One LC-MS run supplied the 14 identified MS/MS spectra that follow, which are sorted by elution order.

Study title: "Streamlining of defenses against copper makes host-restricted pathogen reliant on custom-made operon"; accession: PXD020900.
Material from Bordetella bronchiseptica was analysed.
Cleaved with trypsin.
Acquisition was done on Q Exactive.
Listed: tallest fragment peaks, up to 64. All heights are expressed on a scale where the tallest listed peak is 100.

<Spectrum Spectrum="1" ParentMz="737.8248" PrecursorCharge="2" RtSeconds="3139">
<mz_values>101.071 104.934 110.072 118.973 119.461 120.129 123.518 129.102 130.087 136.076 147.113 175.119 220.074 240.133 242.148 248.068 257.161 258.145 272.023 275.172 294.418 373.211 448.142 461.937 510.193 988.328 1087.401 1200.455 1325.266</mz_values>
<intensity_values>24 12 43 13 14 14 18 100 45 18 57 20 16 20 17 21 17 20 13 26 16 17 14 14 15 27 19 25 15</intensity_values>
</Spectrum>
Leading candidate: C(cam)SAC(cam)GHAEDVLQK
Assignment confidence: strong, 90%
PTMs: carbamidomethylation on C1 and carbamidomethylation on C4 | Chemical formula: C58H95N19O22S2 | Precursor error: +0.7 ppm | Share of listed intensity explained: 66% | Bond coverage: 5 of 12 | Organism: Bordetella bronchiseptica
Assignments: {"imm. Q": 101.071, "imm. H": 110.072, "y1-H2O": 129.102, "y1-NH3": 130.087, "y1": 147.113, "a2": 220.074, "int LQ": 242.148, "b2": 248.068, "y2-H2O": 257.161, "y2-NH3": 258.145, "y2": 275.172, "b9": 988.328, "b10": 1087.401, "b11": 1200.455}

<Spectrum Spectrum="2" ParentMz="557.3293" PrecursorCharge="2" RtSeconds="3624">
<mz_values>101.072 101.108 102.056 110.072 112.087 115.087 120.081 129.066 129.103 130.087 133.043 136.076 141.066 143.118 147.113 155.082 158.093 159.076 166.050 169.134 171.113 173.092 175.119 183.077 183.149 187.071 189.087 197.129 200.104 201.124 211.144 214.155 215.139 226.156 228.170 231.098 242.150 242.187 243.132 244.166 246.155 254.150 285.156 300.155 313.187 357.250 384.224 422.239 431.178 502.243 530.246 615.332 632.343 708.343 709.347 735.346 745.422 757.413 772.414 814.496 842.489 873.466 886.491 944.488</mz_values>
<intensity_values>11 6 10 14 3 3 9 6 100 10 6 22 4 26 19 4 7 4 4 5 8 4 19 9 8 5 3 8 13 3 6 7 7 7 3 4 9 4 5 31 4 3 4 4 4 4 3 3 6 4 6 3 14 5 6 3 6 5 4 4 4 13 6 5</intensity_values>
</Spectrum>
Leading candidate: KVTEEAVLPK
Assignment confidence: strong, 90%
PTMs: none | Chemical formula: C50H88N12O16 | Precursor error: -0.1 ppm | Share of listed intensity explained: 38% | Bond coverage: 4 of 9 | Organism: Bordetella bronchiseptica
Assignments: {"a1": 101.108, "imm. E": 102.056, "y1-H2O": 129.103, "y1-NH3": 130.087, "y1": 147.113, "b2-NH3": 211.144, "y2-H2O": 226.156, "b2": 228.170, "y2": 244.166, "y3": 357.250, "y7-H2O²⁺": 384.224, "b7": 757.413, "y8": 886.491}

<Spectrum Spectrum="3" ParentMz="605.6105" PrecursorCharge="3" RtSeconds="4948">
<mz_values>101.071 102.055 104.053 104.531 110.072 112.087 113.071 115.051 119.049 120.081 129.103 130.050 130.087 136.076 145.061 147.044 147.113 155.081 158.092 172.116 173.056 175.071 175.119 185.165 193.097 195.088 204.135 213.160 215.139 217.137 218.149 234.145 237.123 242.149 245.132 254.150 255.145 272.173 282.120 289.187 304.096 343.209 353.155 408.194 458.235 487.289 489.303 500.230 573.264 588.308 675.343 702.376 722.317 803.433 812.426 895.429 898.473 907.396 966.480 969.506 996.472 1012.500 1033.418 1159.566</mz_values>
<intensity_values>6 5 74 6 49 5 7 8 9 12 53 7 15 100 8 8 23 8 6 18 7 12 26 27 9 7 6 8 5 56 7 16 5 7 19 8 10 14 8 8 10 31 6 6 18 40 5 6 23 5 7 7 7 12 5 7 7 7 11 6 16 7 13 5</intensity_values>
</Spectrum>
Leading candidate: DGMASGHFAEADHSIAAK
Assignment confidence: very strong, 99%
PTMs: none | Chemical formula: C76H115N23O27S | Precursor error: +2.4 ppm | Share of listed intensity explained: 32% | Bond coverage: 9 of 17 | Organism: Bordetella bronchiseptica
Assignments: {"imm. E": 102.055, "imm. M": 104.053, "imm. H": 110.072, "imm. F": 120.081, "y1-H2O": 129.103, "y1-NH3": 130.087, "a2": 145.061, "y1": 147.113, "b2": 173.056, "y2": 218.149, "int SGH": 282.120, "y3": 289.187, "b3": 304.096, "int ASGH": 353.155, "y5": 489.303, "y8": 812.426, "y10": 1012.500, "y11": 1159.566}

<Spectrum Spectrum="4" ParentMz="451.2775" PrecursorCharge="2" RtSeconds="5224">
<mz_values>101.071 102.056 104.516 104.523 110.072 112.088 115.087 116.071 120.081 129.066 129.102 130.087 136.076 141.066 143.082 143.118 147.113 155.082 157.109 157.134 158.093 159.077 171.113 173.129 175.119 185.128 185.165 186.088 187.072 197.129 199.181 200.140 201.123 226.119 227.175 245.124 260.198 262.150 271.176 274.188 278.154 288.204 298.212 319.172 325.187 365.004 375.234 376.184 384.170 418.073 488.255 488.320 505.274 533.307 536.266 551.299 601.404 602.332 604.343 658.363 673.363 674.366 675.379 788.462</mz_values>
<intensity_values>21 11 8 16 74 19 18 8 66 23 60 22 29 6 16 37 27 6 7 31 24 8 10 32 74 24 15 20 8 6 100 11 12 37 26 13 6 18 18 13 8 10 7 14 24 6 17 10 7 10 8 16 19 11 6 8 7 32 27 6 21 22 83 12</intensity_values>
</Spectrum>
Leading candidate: LIAATGLSR
Assignment confidence: very strong, 99%
PTMs: none | Chemical formula: C39H72N12O12 | Precursor error: +1.3 ppm | Share of listed intensity explained: 32% | Bond coverage: 7 of 8 | Organism: Bordetella bronchiseptica
Assignments: {"imm. R-NH3": 112.088, "y1-H2O": 157.109, "y1-NH3": 158.093, "y1": 175.119, "a2": 199.181, "b2": 227.175, "y2-NH3": 245.124, "y2": 262.150, "b3": 298.212, "y3": 375.234, "y5": 533.307, "y6": 604.343, "y7": 675.379, "y8": 788.462}

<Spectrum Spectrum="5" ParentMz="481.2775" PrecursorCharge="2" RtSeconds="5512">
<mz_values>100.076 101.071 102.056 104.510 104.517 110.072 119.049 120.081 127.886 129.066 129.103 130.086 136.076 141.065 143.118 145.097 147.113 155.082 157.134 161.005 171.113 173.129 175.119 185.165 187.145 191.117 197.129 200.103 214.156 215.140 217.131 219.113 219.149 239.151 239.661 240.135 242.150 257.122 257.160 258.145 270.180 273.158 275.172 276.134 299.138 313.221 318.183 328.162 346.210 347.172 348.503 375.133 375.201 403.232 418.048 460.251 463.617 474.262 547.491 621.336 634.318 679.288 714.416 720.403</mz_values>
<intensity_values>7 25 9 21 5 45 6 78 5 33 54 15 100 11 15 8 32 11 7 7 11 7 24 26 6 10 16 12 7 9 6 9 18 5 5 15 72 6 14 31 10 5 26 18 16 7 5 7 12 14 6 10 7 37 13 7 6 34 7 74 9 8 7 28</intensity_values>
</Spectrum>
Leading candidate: AGLVFAGAQK
Assignment confidence: very strong, 99%
PTMs: none | Chemical formula: C44H72N12O12 | Precursor error: +1.2 ppm | Share of listed intensity explained: 59% | Bond coverage: 8 of 9 | Organism: Bordetella bronchiseptica
Assignments: {"a2": 101.071, "imm. F": 120.081, "b2": 129.066, "y1-H2O": 129.103, "y1-NH3": 130.086, "int GL-CO": 143.118, "y1": 147.113, "int GL": 171.113, "int FA-CO": 191.117, "int AQ": 200.103, "a3": 214.156, "int FA": 219.113, "b3": 242.150, "y2-H2O": 257.160, "y2-NH3": 258.145, "int GLV": 270.180, "y2": 275.172, "int FAG": 276.134, "int VFA": 318.183, "int AGAQ": 328.162, "y3": 346.210, "int FAGA": 347.172, "int VFAG": 375.201, "y4": 403.232, "y5": 474.262, "y6": 621.336, "y7": 720.403}

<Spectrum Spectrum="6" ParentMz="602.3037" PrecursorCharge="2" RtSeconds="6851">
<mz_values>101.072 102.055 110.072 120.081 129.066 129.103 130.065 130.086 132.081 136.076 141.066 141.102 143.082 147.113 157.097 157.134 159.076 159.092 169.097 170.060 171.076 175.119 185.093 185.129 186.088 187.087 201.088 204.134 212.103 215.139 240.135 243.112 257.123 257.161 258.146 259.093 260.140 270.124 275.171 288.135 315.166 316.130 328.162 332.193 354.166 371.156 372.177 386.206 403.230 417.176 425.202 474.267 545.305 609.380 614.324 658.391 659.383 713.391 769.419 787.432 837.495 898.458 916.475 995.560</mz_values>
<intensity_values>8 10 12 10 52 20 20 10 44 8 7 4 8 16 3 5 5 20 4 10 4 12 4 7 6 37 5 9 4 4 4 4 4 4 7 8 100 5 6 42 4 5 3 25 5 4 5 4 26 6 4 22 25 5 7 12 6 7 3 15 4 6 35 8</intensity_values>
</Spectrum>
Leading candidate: TWEELAAAGQK
Assignment confidence: very strong, 99%
PTMs: none | Chemical formula: C53H82N14O18 | Precursor error: -0.3 ppm | Share of listed intensity explained: 68% | Bond coverage: 9 of 10 | Organism: Bordetella bronchiseptica
Assignments: {"imm. Q": 101.072, "imm. E": 102.055, "int AG": 129.066, "y1-H2O": 129.103, "y1-NH3": 130.086, "int AA": 143.082, "y1": 147.113, "int LA-CO": 157.134, "imm. W": 159.092, "int LA": 185.129, "int GQ": 186.088, "int AGQ": 257.123, "y2-H2O": 257.161, "y2-NH3": 258.146, "int EE": 259.093, "a2": 260.140, "b2-H2O": 270.124, "y2": 275.171, "b2": 288.135, "y3-NH3": 315.166, "int WE": 316.130, "int AAGQ": 328.162, "y3": 332.193, "int EEL-H2O": 354.166, "int EEL": 372.177, "y4-NH3": 386.206, "y4": 403.230, "b3": 417.176, "y5": 474.267, "y6": 545.305, "y7": 658.391, "y8-H2O": 769.419, "y8": 787.432, "y9-H2O": 898.458, "y9": 916.475}

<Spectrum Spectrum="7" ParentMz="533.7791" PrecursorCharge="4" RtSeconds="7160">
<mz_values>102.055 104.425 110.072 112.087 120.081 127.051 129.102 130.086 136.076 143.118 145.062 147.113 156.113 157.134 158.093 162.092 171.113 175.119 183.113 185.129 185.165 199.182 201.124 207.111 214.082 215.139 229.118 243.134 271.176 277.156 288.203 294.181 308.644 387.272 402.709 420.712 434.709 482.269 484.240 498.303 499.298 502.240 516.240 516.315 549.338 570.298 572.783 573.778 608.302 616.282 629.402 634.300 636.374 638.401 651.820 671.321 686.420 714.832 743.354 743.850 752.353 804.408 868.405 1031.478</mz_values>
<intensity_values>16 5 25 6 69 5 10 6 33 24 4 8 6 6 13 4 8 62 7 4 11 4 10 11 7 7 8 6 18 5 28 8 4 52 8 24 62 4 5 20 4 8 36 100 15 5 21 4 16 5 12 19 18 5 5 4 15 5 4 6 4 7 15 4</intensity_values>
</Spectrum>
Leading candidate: RGM(ox)VSSPHYLASGSGLEVLR
Assignment confidence: very strong, 99%
PTMs: oxidation on M3 | Chemical formula: C91H150N28O29S | Precursor error: +1.3 ppm | Share of listed intensity explained: 74% | Bond coverage: 12 of 19 | Organism: Bordetella bronchiseptica
Assignments: {"imm. E": 102.055, "imm. H": 110.072, "imm. R-NH3": 112.087, "int SG-H2O": 127.051, "imm. Y": 136.076, "int GL-CO": 143.118, "int SG": 145.062, "int LA-CO": 157.134, "y1-NH3": 158.093, "int GL": 171.113, "y1": 175.119, "int LA": 185.129, "int EV-CO": 201.124, "int LE-CO": 215.139, "int EV": 229.118, "int LE": 243.134, "y2-NH3": 271.176, "int YL": 277.156, "y2": 288.203, "b6-H2O²⁺": 308.644, "y3": 387.272, "b8²⁺": 434.709, "y4-H2O": 498.303, "b9²⁺": 516.240, "y4": 516.315, "b6-CH4SO": 570.298, "b10²⁺": 572.783, "b11²⁺": 608.302, "b6-H2O": 616.282, "y5": 629.402, "b6": 634.300, "b12²⁺": 651.820, "b13-H2O²⁺": 671.321, "y6": 686.420, "b14-H2O²⁺": 714.832, "b15-H2O²⁺": 743.354, "b15-H2O²⁺ iso1": 743.850, "b15²⁺": 752.353, "b8-CH4SO": 804.408, "b8": 868.405, "b9": 1031.478}

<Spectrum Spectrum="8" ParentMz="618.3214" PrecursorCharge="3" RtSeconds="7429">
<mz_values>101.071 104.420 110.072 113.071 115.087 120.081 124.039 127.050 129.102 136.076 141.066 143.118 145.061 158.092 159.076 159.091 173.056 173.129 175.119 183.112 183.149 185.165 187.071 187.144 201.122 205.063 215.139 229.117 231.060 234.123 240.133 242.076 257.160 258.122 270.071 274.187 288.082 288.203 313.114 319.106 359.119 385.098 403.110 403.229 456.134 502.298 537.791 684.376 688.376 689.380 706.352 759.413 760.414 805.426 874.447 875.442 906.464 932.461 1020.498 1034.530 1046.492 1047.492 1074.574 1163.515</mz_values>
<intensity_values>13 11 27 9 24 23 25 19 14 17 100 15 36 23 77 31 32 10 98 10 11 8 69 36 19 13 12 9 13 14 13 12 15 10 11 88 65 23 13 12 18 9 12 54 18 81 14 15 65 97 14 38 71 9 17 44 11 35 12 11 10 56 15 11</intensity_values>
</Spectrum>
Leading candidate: GM(ox)NFVLTPGHVNQVAPR
Assignment confidence: strong, 90%
PTMs: oxidation on M2 | Chemical formula: C81H129N25O23S | Precursor error: +0.5 ppm | Share of listed intensity explained: 22% | Bond coverage: 5 of 16 | Organism: Bordetella bronchiseptica
Assignments: {"imm. Q": 101.071, "imm. H": 110.072, "imm. F": 120.081, "b2-CH4SO": 141.066, "y1-NH3": 158.092, "y1": 175.119, "b2": 205.063, "b3": 319.106, "y10²⁺": 537.791, "y6": 684.376, "y14-NH3²⁺": 759.413, "y10": 1074.574}

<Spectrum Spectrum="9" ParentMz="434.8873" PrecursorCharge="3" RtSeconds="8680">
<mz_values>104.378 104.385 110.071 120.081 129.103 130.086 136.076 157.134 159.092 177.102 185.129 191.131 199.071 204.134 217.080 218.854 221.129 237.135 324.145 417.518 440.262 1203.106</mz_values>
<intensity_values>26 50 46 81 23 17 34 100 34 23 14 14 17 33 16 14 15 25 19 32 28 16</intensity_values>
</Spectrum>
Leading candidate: ALEDTFWHVGK
Assignment confidence: strong, 90%
PTMs: none | Chemical formula: C61H87N15O17 | Precursor error: -0.3 ppm | Share of listed intensity explained: 67% | Bond coverage: 3 of 10 | Organism: Bordetella bronchiseptica
Assignments: {"imm. H": 110.071, "imm. F": 120.081, "y1-H2O": 129.103, "y1-NH3": 130.086, "a2": 157.134, "imm. W": 159.092, "b2": 185.129, "int DT-H2O": 199.071, "y2": 204.134, "int DT": 217.080, "int HV": 237.135, "int WH": 324.145, "y4": 440.262}

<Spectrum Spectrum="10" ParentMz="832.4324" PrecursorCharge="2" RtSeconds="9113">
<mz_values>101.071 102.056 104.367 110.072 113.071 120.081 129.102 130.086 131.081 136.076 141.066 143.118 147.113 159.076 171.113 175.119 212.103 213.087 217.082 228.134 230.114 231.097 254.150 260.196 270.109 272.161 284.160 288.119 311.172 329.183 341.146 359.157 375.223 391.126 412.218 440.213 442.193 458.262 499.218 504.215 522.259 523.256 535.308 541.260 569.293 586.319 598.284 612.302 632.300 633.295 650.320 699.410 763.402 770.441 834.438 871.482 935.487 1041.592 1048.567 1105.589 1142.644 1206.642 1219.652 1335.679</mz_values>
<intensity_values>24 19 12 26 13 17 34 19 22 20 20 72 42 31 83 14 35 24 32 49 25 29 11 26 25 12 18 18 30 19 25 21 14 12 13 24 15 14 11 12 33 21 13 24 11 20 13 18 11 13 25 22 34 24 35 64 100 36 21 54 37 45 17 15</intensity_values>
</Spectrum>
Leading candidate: VAGTETGITALQM(ox)DIK
Assignment confidence: very strong, 99%
PTMs: oxidation on M13 | Chemical formula: C70H122N18O26S | Precursor error: +0.2 ppm | Share of listed intensity explained: 81% | Bond coverage: 14 of 15 | Organism: Bordetella bronchiseptica
Assignments: {"imm. Q": 101.071, "imm. E": 102.056, "y1-H2O": 129.102, "y1-NH3": 130.086, "int GT-CO": 131.081, "int GT-H2O": 141.066, "a2": 143.118, "y1": 147.113, "int GT": 159.076, "b2": 171.113, "int AGT-H2O": 212.103, "int TE-H2O": 213.087, "b3": 228.134, "int AGT": 230.114, "int TE": 231.097, "int TGI-H2O": 254.150, "y2": 260.196, "int GTE-H2O": 270.109, "int TGI": 272.161, "int GTE": 288.119, "b4-H2O": 311.172, "b4": 329.183, "int AGTE": 359.157, "y3": 375.223, "int QM(ox)D": 391.126, "b5-H2O": 440.213, "y4-CH4SO": 458.262, "int LQM(ox)D": 504.215, "y4": 522.259, "b6-H2O": 541.260, "y5-CH4SO": 586.319, "b7-H2O": 598.284, "y5-H2O": 632.300, "y5-NH3": 633.295, "y5": 650.320, "y6": 763.402, "y7-CH4SO": 770.441, "y7": 834.438, "y8-CH4SO": 871.482, "y8": 935.487, "y10-CH4SO": 1041.592, "y9": 1048.567, "y10": 1105.589, "y11-CH4SO": 1142.644, "y11": 1206.642, "y12": 1335.679}

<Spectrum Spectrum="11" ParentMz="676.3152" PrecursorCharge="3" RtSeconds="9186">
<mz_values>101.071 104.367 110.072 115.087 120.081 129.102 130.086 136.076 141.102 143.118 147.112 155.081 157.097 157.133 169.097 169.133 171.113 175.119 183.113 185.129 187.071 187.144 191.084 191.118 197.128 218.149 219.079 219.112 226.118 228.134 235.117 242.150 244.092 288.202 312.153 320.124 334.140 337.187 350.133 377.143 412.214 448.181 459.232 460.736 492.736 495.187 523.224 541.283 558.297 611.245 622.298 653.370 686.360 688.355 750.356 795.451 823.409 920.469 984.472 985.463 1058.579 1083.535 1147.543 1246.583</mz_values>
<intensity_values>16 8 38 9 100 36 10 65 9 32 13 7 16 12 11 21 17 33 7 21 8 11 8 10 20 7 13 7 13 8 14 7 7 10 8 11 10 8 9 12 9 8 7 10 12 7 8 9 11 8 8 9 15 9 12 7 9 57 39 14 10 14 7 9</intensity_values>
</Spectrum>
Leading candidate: VGLGGFDAYYPHQVSGGM(ox)R
Assignment confidence: strong, 90%
PTMs: oxidation on M18 | Chemical formula: C90H131N25O27S | Precursor error: -6.4 ppm | Share of listed intensity explained: 56% | Bond coverage: 7 of 18 | Organism: Bordetella bronchiseptica
Assignments: {"imm. Q": 101.071, "imm. H": 110.072, "imm. F": 120.081, "a2": 129.102, "imm. Y": 136.076, "b2": 157.097, "y1": 175.119, "int GLG": 228.134, "int GFD": 320.124, "int FDA": 334.140, "int DAY": 350.133, "int GGFD": 377.143, "y5-CH4SO": 459.232, "y9-CH4SO²⁺": 460.736, "y9²⁺": 492.736, "y5": 523.224, "y6-CH4SO": 558.297, "y6": 622.298, "y7-CH4SO": 686.360, "y7": 750.356, "y9-CH4SO": 920.469, "y9": 984.472, "y10-CH4SO": 1083.535, "y10": 1147.543}

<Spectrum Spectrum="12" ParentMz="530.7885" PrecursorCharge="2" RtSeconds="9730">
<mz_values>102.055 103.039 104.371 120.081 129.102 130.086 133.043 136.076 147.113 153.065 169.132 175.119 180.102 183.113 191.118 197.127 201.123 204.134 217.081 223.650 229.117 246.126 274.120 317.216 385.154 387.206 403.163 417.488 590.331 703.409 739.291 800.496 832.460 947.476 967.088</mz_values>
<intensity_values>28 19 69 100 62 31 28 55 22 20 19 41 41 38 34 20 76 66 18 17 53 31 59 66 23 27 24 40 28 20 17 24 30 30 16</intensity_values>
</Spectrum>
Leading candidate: LDELC(cam)LLGK
Assignment confidence: very strong, 99%
PTMs: carbamidomethylation on C5 | Chemical formula: C46H81N11O15S | Precursor error: -0.9 ppm | Share of listed intensity explained: 48% | Bond coverage: 7 of 8 | Organism: Bordetella bronchiseptica
Assignments: {"imm. E": 102.055, "y1-H2O": 129.102, "y1-NH3": 130.086, "imm. C(cam)": 133.043, "y1": 147.113, "a2": 201.123, "y2": 204.134, "b2": 229.117, "y3": 317.216, "int ELC(cam)-H2O": 385.154, "int LC(cam)L": 387.206, "int ELC(cam)": 403.163, "y5": 590.331, "y6": 703.409, "y7": 832.460, "y8": 947.476}

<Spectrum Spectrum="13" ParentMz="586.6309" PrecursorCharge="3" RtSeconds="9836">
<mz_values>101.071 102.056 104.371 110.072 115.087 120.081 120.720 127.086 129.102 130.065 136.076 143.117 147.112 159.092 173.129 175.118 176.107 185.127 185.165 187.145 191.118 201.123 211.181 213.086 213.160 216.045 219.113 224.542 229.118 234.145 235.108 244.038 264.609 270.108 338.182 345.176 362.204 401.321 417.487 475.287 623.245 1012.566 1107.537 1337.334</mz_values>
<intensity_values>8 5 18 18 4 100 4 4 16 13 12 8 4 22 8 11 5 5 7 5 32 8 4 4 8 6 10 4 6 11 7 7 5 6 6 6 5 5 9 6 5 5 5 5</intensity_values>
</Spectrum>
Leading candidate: AFAAEHGVQWWLQSK
Assignment confidence: strong, 90%
PTMs: none | Chemical formula: C83H116N22O21 | Precursor error: +1.3 ppm | Share of listed intensity explained: 54% | Bond coverage: 5 of 14 | Organism: Bordetella bronchiseptica
Assignments: {"imm. Q": 101.071, "imm. E": 102.056, "imm. H": 110.072, "imm. F": 120.081, "y1-H2O": 129.102, "y1": 147.112, "imm. W": 159.092, "a2": 191.118, "b2": 219.113, "y2": 234.145, "y3-NH3": 345.176, "y3": 362.204, "y4": 475.287}

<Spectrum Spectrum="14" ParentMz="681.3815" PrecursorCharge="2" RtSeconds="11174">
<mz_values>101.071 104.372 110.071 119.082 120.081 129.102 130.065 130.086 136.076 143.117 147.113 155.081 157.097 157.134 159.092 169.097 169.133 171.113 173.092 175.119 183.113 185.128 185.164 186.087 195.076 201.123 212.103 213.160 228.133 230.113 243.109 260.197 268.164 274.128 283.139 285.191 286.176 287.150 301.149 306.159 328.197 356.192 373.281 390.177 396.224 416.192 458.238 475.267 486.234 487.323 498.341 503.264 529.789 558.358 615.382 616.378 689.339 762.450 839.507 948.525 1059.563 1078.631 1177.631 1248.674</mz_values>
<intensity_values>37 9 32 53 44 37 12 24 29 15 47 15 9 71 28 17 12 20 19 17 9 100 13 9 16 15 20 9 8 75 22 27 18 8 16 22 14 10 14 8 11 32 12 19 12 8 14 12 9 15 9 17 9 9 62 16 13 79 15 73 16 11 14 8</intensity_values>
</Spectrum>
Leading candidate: IATQWFGANIIK
Assignment confidence: very strong, 99%
PTMs: none | Chemical formula: C65H100N16O16 | Precursor error: -1.4 ppm | Share of listed intensity explained: 68% | Bond coverage: 11 of 11 | Organism: Bordetella bronchiseptica
Assignments: {"imm. Q": 101.071, "imm. F": 120.081, "y1-H2O": 129.102, "y1-NH3": 130.086, "y1": 147.113, "int AT-H2O": 155.081, "a2": 157.134, "imm. W": 159.092, "int AT": 173.092, "b2": 185.128, "int AN": 186.087, "int TQ-H2O": 212.103, "int NI": 228.133, "int TQ": 230.113, "int GAN": 243.109, "y2": 260.197, "b3-H2O": 268.164, "int ATQ-H2O": 283.139, "b3": 286.176, "int ATQ": 301.149, "int GANI": 356.192, "y3": 373.281, "int FGAN": 390.177, "b4-H2O": 396.224, "int TQW": 416.192, "y4": 487.323, "y5": 558.358, "y6": 615.382, "y7": 762.450, "y8": 948.525, "y9-NH3": 1059.563, "y10": 1177.631, "y11": 1248.674}